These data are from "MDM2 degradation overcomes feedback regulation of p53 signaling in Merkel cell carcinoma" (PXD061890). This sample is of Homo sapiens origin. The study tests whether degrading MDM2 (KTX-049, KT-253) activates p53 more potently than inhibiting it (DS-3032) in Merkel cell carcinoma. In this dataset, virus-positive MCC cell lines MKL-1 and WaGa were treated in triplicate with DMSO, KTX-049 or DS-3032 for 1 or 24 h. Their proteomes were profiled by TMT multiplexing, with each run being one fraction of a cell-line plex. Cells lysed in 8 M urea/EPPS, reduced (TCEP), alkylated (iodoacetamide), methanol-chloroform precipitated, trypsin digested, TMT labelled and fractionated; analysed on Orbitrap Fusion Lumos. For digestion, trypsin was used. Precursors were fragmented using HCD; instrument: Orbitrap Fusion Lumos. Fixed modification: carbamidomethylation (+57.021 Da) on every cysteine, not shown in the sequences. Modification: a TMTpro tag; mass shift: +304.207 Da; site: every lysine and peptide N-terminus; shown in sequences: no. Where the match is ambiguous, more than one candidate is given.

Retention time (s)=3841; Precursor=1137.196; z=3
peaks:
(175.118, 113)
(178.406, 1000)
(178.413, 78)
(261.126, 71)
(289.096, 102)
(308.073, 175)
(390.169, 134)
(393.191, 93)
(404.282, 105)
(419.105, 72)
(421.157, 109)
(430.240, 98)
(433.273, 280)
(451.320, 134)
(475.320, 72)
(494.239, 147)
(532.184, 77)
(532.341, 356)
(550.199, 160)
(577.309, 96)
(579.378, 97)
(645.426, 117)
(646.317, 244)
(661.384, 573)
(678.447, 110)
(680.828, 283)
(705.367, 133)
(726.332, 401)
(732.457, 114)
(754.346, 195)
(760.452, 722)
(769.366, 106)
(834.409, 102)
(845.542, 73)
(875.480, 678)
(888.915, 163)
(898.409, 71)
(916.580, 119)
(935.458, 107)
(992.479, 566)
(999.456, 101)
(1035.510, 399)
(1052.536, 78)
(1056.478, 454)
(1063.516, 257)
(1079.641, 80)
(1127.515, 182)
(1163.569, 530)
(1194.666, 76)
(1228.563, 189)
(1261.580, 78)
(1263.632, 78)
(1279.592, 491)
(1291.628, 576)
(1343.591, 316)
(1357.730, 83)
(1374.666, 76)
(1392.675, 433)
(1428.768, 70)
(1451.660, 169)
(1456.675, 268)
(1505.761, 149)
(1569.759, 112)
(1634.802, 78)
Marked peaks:
175.118	y1
393.191	y3
494.239	y4
769.366	y6
898.409	y7
999.456	y8
1056.478	y9
1127.515	y10
1228.563	y11
1343.591	y12
1456.675	y13
1569.759	y14
433.273	b1
532.341	b2
661.384	b3
760.452	b4
875.480	b5
1035.510	b6
1163.569	b7
1291.628	b8
1451.660	b9
430.240	y4-CH4SO
577.309	y5-CH4SO
705.367	y6-CH4SO
834.409	y7-CH4SO
935.458	y8-CH4SO
992.479	y9-CH4SO
1063.516	y10-CH4SO
1279.592	y12-CH4SO
1392.675	y13-CH4SO
1505.761	y14-CH4SO
1634.802	y15-CH4SO
732.457	a4
1263.632	a8
261.126	internal M[Oxidation]L
289.096	internal CQ
308.073	internal CM[Oxidation]
390.169	internal M[Oxidation]LE
421.157	internal CM[Oxidation]L
532.184	internal DCQQ
550.199	internal CM[Oxidation]LE
Peptide call: QVEVDCQQCM[Oxidation]LEILDTAGTEQFTAM[Oxidation]R
Confidence: near certain, 99%
Modifications: oxidation on M10 and oxidation on M25
Calculated monoisotopic mass: 3408.5631 Da
Bond coverage: 21 of 25
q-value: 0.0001
Protein match: Ras-related protein Rap-1A (RAP1A, P62834)
Residues: 43-68
Protein's organism: Homo sapiens
Measured neutral mass: 3408.566 Da